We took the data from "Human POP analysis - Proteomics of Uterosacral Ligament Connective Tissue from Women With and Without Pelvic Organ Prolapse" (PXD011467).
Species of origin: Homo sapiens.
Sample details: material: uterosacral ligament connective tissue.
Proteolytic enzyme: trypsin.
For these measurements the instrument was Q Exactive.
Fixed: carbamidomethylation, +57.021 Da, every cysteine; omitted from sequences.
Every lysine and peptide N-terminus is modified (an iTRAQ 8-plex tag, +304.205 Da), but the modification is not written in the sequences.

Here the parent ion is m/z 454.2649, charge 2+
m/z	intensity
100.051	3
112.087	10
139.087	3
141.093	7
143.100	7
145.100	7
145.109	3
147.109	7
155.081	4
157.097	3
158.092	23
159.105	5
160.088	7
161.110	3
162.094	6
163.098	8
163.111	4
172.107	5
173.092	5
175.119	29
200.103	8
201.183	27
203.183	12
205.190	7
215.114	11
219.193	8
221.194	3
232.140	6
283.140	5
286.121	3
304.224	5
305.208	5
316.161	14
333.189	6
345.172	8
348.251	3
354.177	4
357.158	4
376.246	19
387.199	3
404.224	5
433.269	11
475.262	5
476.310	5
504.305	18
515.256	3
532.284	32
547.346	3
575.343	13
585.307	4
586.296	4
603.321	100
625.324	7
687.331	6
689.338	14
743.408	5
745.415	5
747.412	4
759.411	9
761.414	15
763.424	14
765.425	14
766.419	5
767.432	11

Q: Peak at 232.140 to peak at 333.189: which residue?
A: The gap equals 101.049 and corresponds to threonine (T), which has a residue mass of 101.048.

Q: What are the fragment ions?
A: y1+ 175.119 | y2+ 232.140 | y3+ 333.189 | y4+ 404.224 | y5+ 475.262 | y6+ 532.284 | b1+ 376.246 | b2+ 433.269 | b3+ 504.305 | b4+ 575.343 | y1-NH3+ 158.092 | y2-NH3+ 215.114 | y3-NH3+ 316.161 | y4-NH3+ 387.199 | y6-NH3+ 515.256 | a1+ 348.251 | a3+ 476.310 | a4+ 547.346 | internal GAA 200.103 | imm(R-NH3) 112.087

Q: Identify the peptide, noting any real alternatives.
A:
1. AGAATGR	0.99

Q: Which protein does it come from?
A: ATP synthase F(1) complex subunit beta, mitochondrial (ATP5F1B, P06576), residues 56 to 62.

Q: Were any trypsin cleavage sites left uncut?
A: No, none.